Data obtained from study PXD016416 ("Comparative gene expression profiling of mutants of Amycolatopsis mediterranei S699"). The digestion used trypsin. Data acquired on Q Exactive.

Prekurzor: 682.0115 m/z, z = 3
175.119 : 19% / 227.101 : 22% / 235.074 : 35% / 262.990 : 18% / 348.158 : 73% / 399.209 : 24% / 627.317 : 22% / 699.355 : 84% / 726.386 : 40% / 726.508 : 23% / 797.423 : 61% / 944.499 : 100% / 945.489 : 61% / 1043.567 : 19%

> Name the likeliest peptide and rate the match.
M[Oxidation]SILADPEGAVFAVIDHSR
Certainty: 99%
Runners-up: n/a

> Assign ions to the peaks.
944.499 -> y8; 699.355 -> y13(2+); 348.158 -> b3; 797.423 -> y7; 726.386 -> y6; 235.074 -> b2; 399.209 -> y3; 627.317 -> y5; 227.101 -> internal PE; 175.119 -> y1; 1043.567 -> y9

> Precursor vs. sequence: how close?
Calculation gives m/z 682.0105, hence an error of +1.5 ppm.